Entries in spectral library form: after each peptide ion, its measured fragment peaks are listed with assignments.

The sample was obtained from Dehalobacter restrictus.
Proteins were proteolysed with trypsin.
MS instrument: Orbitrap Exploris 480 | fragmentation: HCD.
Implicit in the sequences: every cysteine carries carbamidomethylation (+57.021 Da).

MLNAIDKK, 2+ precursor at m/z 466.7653
110.071 [33.5] / 120.081 [5.8] / 129.102 [42.4] [y1-H2O] / 130.086 [15.1] [y1-NH3] / 136.075 [5.0] / 143.118 [5.0] / 147.113 [23.9] [y1] / 155.081 [5.1] / 157.133 [48.6] / 158.092 [9.3] /
172.115 [26.3] / 173.092 [16.8] / 175.119 [17.7] / 185.128 [15.0] / 186.087 [13.1] / 201.087 [22.2] / 201.123 [3.6] / 212.103 [4.6] / 215.139 [5.1] / 217.137 [100.0] [a2] /
226.118 [7.4] / 228.135 [3.9] / 232.141 [4.4] / 244.129 [11.6] / 245.132 [17.1] [b2] / 257.197 [5.0] [y2-H2O] / 258.099 [6.4] / 258.145 [3.4] / 267.108 [3.8] / 275.125 [9.9] /
275.208 [29.2] [y2] / 299.171 [15.5] [internal-LNA] / 300.155 [4.6] [internal-AID] / 319.111 [4.8] / 345.225 [12.7] / 359.175 [7.2] [b3] / 390.234 [14.6] [y3] / 401.246 [5.1] [y7^2] / 414.198 [5.6] [internal-NAID] / 430.212 [4.8] [b4] /
499.299 [4.9] / 503.319 [9.3] [y4] / 515.331 [8.7] / 560.303 [3.6] / 563.296 [7.4] / 570.335 [15.9] / 574.354 [17.8] [y5] / 584.357 [4.5] / 621.222 [23.9] / 627.401 [3.7] /
634.333 [13.3] / 655.394 [5.3] / 657.355 [11.7] / 669.404 [16.1] / 670.397 [6.0] / 671.372 [12.3] [y6-NH3] / 688.398 [59.3] [y6] / 717.400 [4.3] / 732.254 [11.9] / 733.402 [10.0] /
750.265 [82.7] / 756.445 [3.6] / 784.443 [6.7] / 801.481 [24.4] [y7]
Confidence in the match: near certain, 99%

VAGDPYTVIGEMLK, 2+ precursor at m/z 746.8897
116.071 [2.7] / 120.081 [3.2] / 127.849 [4.0] / 129.066 [3.3] [internal-AG] / 129.102 [6.2] [y1-H2O] / 130.086 [5.1] [y1-NH3] / 136.076 [6.6] [Imm-Y] / 143.118 [68.4] [a2] / 147.113 [13.0] [y1] / 169.097 [2.6] /
169.134 [4.7] / 171.113 [82.1] [b2] / 185.092 [2.7] / 197.129 [3.4] / 228.135 [18.4] [b3] / 233.129 [30.2] [internal-PY-CO] / 244.093 [23.2] [internal-AGD] / 260.197 [8.0] [y2] / 261.124 [18.9] [internal-PY] / 270.109 [2.6] [internal-GDP] /
300.156 [2.9] [internal-IGE] / 318.112 [5.7] [internal-GEM] / 341.146 [2.4] [internal-AGDP] / 343.161 [36.4] [b4] / 362.171 [14.7] [internal-PYT] / 391.237 [11.8] [y3] / 431.196 [6.4] [internal-IGEM] / 433.244 [3.2] / 440.215 [3.1] [b5] / 443.229 [10.7] /
459.188 [2.5] / 461.239 [14.0] [internal-PYTV] / 520.277 [6.5] [y4] / 534.220 [2.7] / 544.279 [2.8] / 546.328 [3.3] / 556.314 [2.6] / 558.256 [3.0] / 566.807 [17.1] [y10-H2O^2] / 574.323 [7.9] [internal-PYTVI] /
575.812 [26.3] [y10^2] / 577.301 [49.8] [y5] / 615.277 [4.5] / 633.282 [2.9] / 686.313 [3.9] [b7-H2O] / 690.385 [46.8] [y6] / 704.323 [4.9] [b7] / 742.376 [3.9] / 760.390 [8.0] / 789.453 [33.1] [y7] /
803.392 [3.5] [b8] / 872.490 [2.6] [y8-H2O] / 873.411 [4.0] / 890.501 [61.9] [y8] / 891.423 [4.1] / 892.522 [3.9] / 1004.513 [4.3] / 1035.561 [2.6] [y9-H2O] / 1053.564 [29.5] [y9] / 1132.610 [4.5] [y10-H2O] /
1150.617 [100.0] [y10] / 1265.644 [4.8] [y11] / 1322.665 [25.4] [y12] / 1393.702 [9.2] [y13]
Confidence in the match: near certain, 99%

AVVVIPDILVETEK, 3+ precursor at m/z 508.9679
110.071 [15.8] / 120.081 [75.9] / 129.102 [56.7] [y1-H2O] / 130.065 [6.9] / 130.086 [11.4] [y1-NH3] / 133.086 [8.4] / 136.076 [20.7] / 143.118 [37.6] [a2] / 147.113 [21.9] [y1] / 169.098 [7.0] /
171.113 [22.1] [b2] / 171.149 [10.5] / 173.128 [55.4] / 175.119 [27.4] / 183.113 [6.3] / 183.149 [13.7] / 185.165 [100.0] / 186.124 [24.8] / 197.129 [8.5] / 199.144 [18.0] /
199.181 [13.8] / 200.139 [6.3] / 201.124 [39.8] / 211.144 [7.2] / 213.087 [17.7] / 213.160 [37.3] / 215.139 [8.3] / 227.176 [6.9] / 229.119 [14.0] / 233.165 [12.7] /
239.114 [6.5] / 261.160 [6.8] / 270.182 [20.9] [b3] / 296.197 [17.7] / 299.208 [12.1] / 314.208 [11.2] / 326.172 [12.4] / 369.250 [18.5] [b4] / 373.256 [13.5] / 377.204 [12.1] [y3] /
383.265 [6.6] / 412.292 [7.1] / 470.819 [11.2] / 482.335 [8.0] [b5] / 486.340 [6.6] / 499.330 [20.6] / 506.246 [17.6] [y4] / 514.297 [10.1] / 522.284 [7.4] [y9^2] / 555.872 [22.7] /
600.383 [33.6] / 605.313 [31.0] [y5] / 605.403 [7.3] / 655.930 [12.1] / 656.431 [19.8] / 699.451 [51.2] / 718.399 [21.6] [y6] / 756.425 [13.6] / 805.385 [10.1] / 812.535 [59.7] /
940.631 [10.7] / 997.652 [41.0] / 1043.562 [11.9] [y9] / 1110.736 [24.9]
Confidence in the match: near certain, 99%

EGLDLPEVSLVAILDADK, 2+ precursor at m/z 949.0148
120.081 [19.3] / 129.102 [17.4] [y1-H2O] / 136.076 [17.9] / 143.118 [34.1] [internal-GL-CO] / 147.113 [15.9] [y1] / 171.113 [21.1] [internal-GL] / 173.129 [7.1] [internal-SL-CO] / 175.119 [8.6] / 183.149 [6.9] / 187.071 [18.4] [b2] /
199.072 [8.1] / 201.087 [9.2] / 201.124 [11.6] [internal-SL] / 215.140 [9.0] / 226.119 [6.9] / 227.103 [14.1] [internal-PE] / 229.119 [13.6] [internal-LD] / 244.130 [7.5] [y2-H2O] / 245.129 [8.9] / 254.150 [8.0] /
258.109 [9.8] / 263.140 [9.1] / 282.145 [19.2] [b3-H2O] / 286.141 [10.1] [internal-GLD] / 296.198 [7.5] / 300.156 [12.4] [b3] / 326.170 [14.3] [internal-DLP] / 351.167 [14.2] / 368.219 [7.9] / 369.177 [17.3] /
371.228 [9.4] [internal-SLVA] / 374.215 [12.1] / 397.172 [36.6] [b4-H2O] / 415.182 [49.1] [b4] / 423.144 [7.7] / 448.205 [10.2] [y4] / 458.183 [8.0] / 482.260 [12.1] / 483.246 [11.3] / 500.272 [18.5] [a5] /
510.257 [7.1] [b5-H2O] / 526.288 [9.1] [internal-PEVSL] / 528.267 [9.4] [b5] / 561.286 [14.2] [y5] / 589.263 [8.2] / 621.248 [7.2] / 625.360 [7.8] [internal-PEVSLV] / 674.369 [10.7] [y6] / 685.888 [7.3] / 696.395 [12.1] /
745.410 [20.3] [y7] / 770.479 [10.3] / 809.478 [10.8] / 844.476 [17.5] [y8] / 900.424 [10.2] / 1044.594 [26.7] [y10] / 1068.509 [78.7] / 1143.663 [13.2] [y11] / 1154.680 [8.9] / 1167.574 [9.6] /
1268.613 [9.9] / 1269.633 [7.1] / 1272.705 [8.4] [y12] / 1369.758 [100.0] [y13]
Confidence in the match: near certain, 99%

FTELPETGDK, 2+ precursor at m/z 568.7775
110.071 [8.6] / 120.081 [77.6] [Imm-F] / 129.102 [9.6] [y1-H2O] / 130.086 [4.6] [y1-NH3] / 136.076 [3.1] / 147.113 [9.4] [y1] / 157.134 [2.6] / 159.091 [2.0] / 166.061 [1.8] / 169.134 [3.1] /
175.119 [1.8] / 176.107 [31.2] / 185.165 [2.3] / 186.091 [3.7] / 197.128 [14.3] / 199.108 [2.2] [internal-PE-CO] / 201.123 [2.0] / 203.103 [4.3] [internal-TE-CO] / 213.087 [3.0] [internal-TE-H2O] / 215.139 [4.8] [internal-EL-CO] /
221.129 [33.3] [a2] / 227.103 [7.6] [internal-PE] / 231.098 [11.1] [internal-TE] / 231.113 [30.9] [b2-H2O] / 234.145 [3.2] / 243.135 [2.1] [internal-EL] / 249.124 [14.5] [b2] / 260.197 [4.7] / 262.140 [2.6] [y2] / 268.108 [1.8] /
285.135 [3.9] / 310.213 [16.9] / 319.161 [7.2] [y3] / 323.656 [5.8] [y6^2] / 328.150 [6.1] [internal-PET] / 332.161 [2.2] / 344.182 [2.7] [internal-TEL] / 360.155 [22.7] [b3-H2O] / 373.281 [6.3] / 378.166 [7.9] [b3] /
385.171 [1.7] [internal-PETG] / 395.302 [3.0] / 402.198 [2.6] [y4-H2O] / 420.209 [26.3] [y4] / 423.296 [4.7] / 482.188 [1.8] / 495.147 [2.4] / 500.199 [14.1] [internal-PETGD] / 518.208 [3.6] / 520.021 [2.0] /
531.241 [2.6] [y5-H2O] / 549.251 [5.3] [y5] / 610.283 [3.4] / 613.282 [1.9] / 628.293 [8.2] [y6-H2O] / 646.303 [100.0] [y6] / 657.081 [1.7] / 741.378 [2.5] [y7-H2O] / 759.388 [23.2] [y7] / 852.227 [2.6] /
870.419 [8.3] [y8-H2O] / 888.430 [23.1] [y8] / 989.478 [13.3] [y9] / 999.463 [2.3]
Confidence in the match: near certain, 99%